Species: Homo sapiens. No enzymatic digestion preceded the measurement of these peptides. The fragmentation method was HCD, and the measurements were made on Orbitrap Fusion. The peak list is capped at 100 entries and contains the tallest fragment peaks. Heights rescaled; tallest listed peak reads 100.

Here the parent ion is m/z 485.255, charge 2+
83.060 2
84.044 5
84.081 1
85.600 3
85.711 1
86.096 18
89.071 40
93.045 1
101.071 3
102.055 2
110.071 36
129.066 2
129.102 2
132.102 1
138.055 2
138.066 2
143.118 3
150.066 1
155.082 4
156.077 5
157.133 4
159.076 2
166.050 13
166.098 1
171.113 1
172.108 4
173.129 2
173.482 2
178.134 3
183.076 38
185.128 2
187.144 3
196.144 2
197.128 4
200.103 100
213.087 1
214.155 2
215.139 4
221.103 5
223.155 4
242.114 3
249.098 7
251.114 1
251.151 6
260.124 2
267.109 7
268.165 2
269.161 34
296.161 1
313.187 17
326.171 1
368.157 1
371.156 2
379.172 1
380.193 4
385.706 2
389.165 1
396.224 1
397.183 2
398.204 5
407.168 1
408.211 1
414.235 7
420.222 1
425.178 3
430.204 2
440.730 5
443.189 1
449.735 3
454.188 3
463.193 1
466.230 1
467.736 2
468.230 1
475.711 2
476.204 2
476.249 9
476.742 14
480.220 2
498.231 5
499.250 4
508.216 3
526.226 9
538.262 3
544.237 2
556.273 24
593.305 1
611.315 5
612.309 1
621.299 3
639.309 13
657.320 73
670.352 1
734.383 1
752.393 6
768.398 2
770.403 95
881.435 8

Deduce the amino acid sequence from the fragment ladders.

Precursor record: m/z 485.255 | charge 2+ | neutral mass 968.495 Da.

y series (read from the C-terminus; start 19.018, water plus a proton):
y1 132.102: +113.084 = L/I
y2 269.161: +137.059 = H
y3 398.204: +129.043 = E
y4 499.250: +101.046 = T
y5 556.273: +57.023 = G
y6 657.320: +101.047 = T
y7 770.403: +113.083 = L/I
The gap from the last y ion to the whole peptide (MH+) is 199.10, which corresponds to perhaps A + Q (order unknown)

From a start of one proton (1.007), the b ions read from the N-terminal end:
b2 200.103: +199.096 = perhaps A + Q (order unknown)
b3 313.187: +113.084 = L/I
b4 414.235: +101.048 = T

Together the steps give [199.096 Da]LTGTEHL, with each open stretch written as its mass. Mass does not tell L from I, so L stands for either.

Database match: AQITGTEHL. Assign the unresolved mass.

199.096 Da is AQ, whose residues add up to 199.096.
The whole peptide comes to 968.493 Da, against 968.495 measured.

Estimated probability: 99%
Identified fragments: 84.044 [immonium E-H2O]; 86.096 [immonium L/I]; 101.071 [immonium Q]; 102.055 [immonium E]; 110.071 [immonium H]; 132.102 [y1]; 159.076 [TG internal]; 172.108 [a2]; 183.076 [b2-NH3]; 187.144 [IT-CO internal]; 197.128 [IT-H2O internal]; 200.103 [b2]; 215.139 [IT internal]; 242.114 [TGT-H2O internal]; 249.098 [EH-H2O internal]; 251.151 [y2-H2O]; 260.124 [TGT internal]; 267.109 [EH internal]; 269.161 [y2]; 296.161 [b3-NH3]; 313.187 [b3]; 368.157 [TEH internal]; 380.193 [y3-H2O]; 385.706 [y7++]; 389.165 [TGTE internal]; 396.224 [b4-H2O]; 398.204 [y3]; 414.235 [b4]; 425.178 [GTEH internal]; 440.730 [y8-H2O++]; 449.735 [y8++]; 476.249 [parent-H2O++]; 476.742 [parent-NH3++]; 499.250 [y4]; 538.262 [y5-H2O]; 556.273 [y5]; 639.309 [y6-H2O]; 657.320 [y6]; 752.393 [y7-H2O]; 770.403 [y7]; 881.435 [y8-NH3]